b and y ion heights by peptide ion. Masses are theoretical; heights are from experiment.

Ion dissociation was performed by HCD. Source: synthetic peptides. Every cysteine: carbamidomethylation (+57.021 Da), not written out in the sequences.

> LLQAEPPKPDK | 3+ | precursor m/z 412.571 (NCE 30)
> 147.11 <21> (y1)
> 227.18 <30> (b2)
> 262.14 <4> (y2)
> 292.67 <2> (y5 2+)
> 341.20 <78> (y6 2+)
> 355.23 <3> (b3)
> 359.19 <37> (y3)
> 441.24 <17> (y8 2+)
> 505.27 <29> (y9 2+)
> 561.81 <17> (y10 2+)
> 584.34 <15> (y5)
> 681.39 <100> (y6)
> 810.44 <12> (y7)
> 881.47 <22> (y8)

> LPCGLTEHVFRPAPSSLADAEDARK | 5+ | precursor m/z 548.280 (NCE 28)
> 147.11 <14> (y1)
> 187.63 <14> (y3 2+)
> 211.14 <33> (b2)
> 245.14 <17> (y4 2+)
> 309.66 <15> (y5 2+)
> 330.17 <7> (y9 3+)
> 345.18 <100> (y6 2+)
> 374.25 <38> (y3)
> 402.70 <36> (y7 2+)
> 428.20 <10> (b4)
> 438.21 <25> (y8 2+)
> 454.72 <16> (b8 2+)
> 489.28 <69> (y4)
> 538.27 <8> (y10 2+)
> 541.28 <14> (b5)
> 577.63 <25> (y16 3+)
> 583.96 <60> (b16 3+)
> 610.65 <46> (y17 3+)
> 618.32 <74> (y5)
> 630.31 <21> (y12 2+)
> 642.33 <18> (b6)
> 645.34 <15> (b18 3+)
> 656.34 <35> (y18 3+)
> 683.68 <71> (b19 3+)
> 689.36 <44> (y6)
> 699.36 <23> (y19 3+)
> 714.36 <17> (y14 2+)
> 733.04 <16> (y20 3+)
> 739.88 <14> (b13 2+)
> 771.37 <17> (b7)
> 789.74 <34> (y22 3+)
> 804.38 <50> (y7)
> 843.08 <14> (y23 3+)
> 875.42 <78> (y8)
> 875.43 <78> (y24 3+)
> 875.44 <78> (b16 2+)
> 931.98 <11> (b17 2+)

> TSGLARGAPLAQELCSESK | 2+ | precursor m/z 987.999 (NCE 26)
> 147.11 <7> (y1)
> 234.14 <76> (y2)
> 363.19 <9> (y3)
> 450.22 <43> (y4)
> 586.33 <25> (b6)
> 610.25 <49> (y5)
> 626.84 <35> (b13 2+)
> 714.39 <100> (b8)
> 723.33 <33> (y6)
> 763.39 <13> (b15 2+)
> 852.38 <16> (y7)
> 871.43 <17> (b17 2+)
> 893.96 <29> (y17 2+)
> 914.95 <31> (b18 2+)
> 924.53 <40> (b10)
> 995.56 <50> (b11)
> 1051.47 <13> (y9)
> 1252.66 <47> (b13)
> 1261.61 <71> (y11)
> 1365.75 <40> (b14)
> 1389.67 <13> (y13)
> 1525.78 <16> (b15)
> 1741.85 <13> (b17)

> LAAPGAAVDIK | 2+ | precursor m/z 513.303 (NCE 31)
> 147.11 <11> (y1)
> 185.13 <71> (b2)
> 256.17 <20> (b3)
> 260.20 <28> (y2)
> 375.22 <5> (y3)
> 385.72 <100> (y8 2+)
> 421.24 <21> (y9 2+)
> 474.29 <3> (y4)
> 545.33 <6> (y5)
> 616.37 <5> (y6)
> 673.39 <20> (y7)
> 766.41 <1> (b9)
> 770.44 <57> (y8)
> 841.48 <18> (y9)
> 912.51 <8> (y10)

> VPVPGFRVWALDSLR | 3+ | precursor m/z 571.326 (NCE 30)
> 175.12 <1> (y1)
> 197.13 <32> (b2)
> 288.20 <1> (y2)
> 296.20 <8> (b3)
> 302.18 <1> (y5 2+)
> 337.70 <1> (y6 2+)
> 375.24 <4> (y3)
> 377.22 <1> (b7 2+)
> 393.25 <1> (b4)
> 426.76 <1> (b8 2+)
> 450.27 <1> (b5)
> 490.26 <1> (y4)
> 519.80 <1> (b9 2+)
> 555.32 <1> (b10 2+)
> 558.32 <1> (y9 2+)
> 603.35 <1> (y5)
> 631.85 <1> (y10 2+)
> 660.36 <3> (y11 2+)
> 669.37 <1> (b12 2+)
> 674.38 <1> (y6)
> 708.89 <100> (y12 2+)
> 712.89 <1> (b13 2+)
> 758.43 <14> (y13 2+)
> 806.95 <12> (y14 2+)
> 860.46 <1> (y7)
> 959.53 <1> (y8)

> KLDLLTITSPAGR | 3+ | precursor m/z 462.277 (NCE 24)
> 175.12 <2> (y1)
> 200.62 <38> (y4 2+)
> 232.14 <2> (y2)
> 242.19 <1> (b2)
> 244.13 <11> (y5 2+)
> 294.66 <4> (y6 2+)
> 303.18 <8> (y3)
> 342.72 <5> (b6 2+)
> 351.20 <1> (y7 2+)
> 357.21 <2> (b3)
> 399.26 <1> (b7 2+)
> 400.23 <100> (y4)
> 449.78 <12> (b8 2+)
> 458.27 <1> (y9 2+)
> 470.30 <10> (b4)
> 487.26 <62> (y5)
> 493.30 <1> (b9 2+)
> 583.38 <21> (b5)
> 588.31 <90> (y6)
> 684.43 <53> (b6)
> 701.39 <9> (y7)
> 797.51 <23> (b7)
> 802.44 <3> (y8)
> 898.56 <5> (b8)
> 985.59 <2> (b9)

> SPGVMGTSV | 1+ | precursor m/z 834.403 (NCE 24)
> 185.09 <4> (b2)
> 205.12 <3> (y2)
> 242.11 <10> (b3)
> 306.17 <4> (y3)
> 341.18 <45> (b4)
> 363.19 <4> (y4)
> 472.22 <100> (b5)
> 494.23 <100> (y5)
> 529.24 <36> (b6)
> 593.30 <10> (y6)
> 630.29 <84> (b7)
> 650.32 <24> (y7)
> 717.32 <51> (b8)
> 747.37 <20> (y8)

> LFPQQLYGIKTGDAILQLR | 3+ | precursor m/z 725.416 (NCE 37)
> 175.12 <32> (y1)
> 261.16 <23> (b2)
> 416.26 <13> (y3)
> 529.35 <37> (y4)
> 557.83 <28> (y10 2+)
> 642.43 <13> (y5)
> 713.47 <64> (y6)
> 724.42 <17> (y13 2+)
> 780.96 <11> (y14 2+)
> 828.49 <15> (y7)
> 844.99 <10> (y15 2+)
> 885.52 <68> (y8)
> 957.54 <22> (y17 2+)
> 986.56 <100> (y9)
> 1114.66 <52> (y10)
> 1284.76 <42> (y12)
> 1447.83 <28> (y13)
> 1560.91 <10> (y14)

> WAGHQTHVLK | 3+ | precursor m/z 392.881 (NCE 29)
> 147.11 <68> (y1)
> 248.67 <7> (y4 2+)
> 258.12 <10> (b2)
> 260.20 <56> (y2)
> 359.27 <29> (y3)
> 409.69 <21> (b7 2+)
> 431.75 <44> (y7 2+)
> 459.22 <7> (b8 2+)
> 460.26 <71> (y8 2+)
> 495.78 <100> (y9 2+)
> 597.37 <16> (y5)
> 725.43 <28> (y6)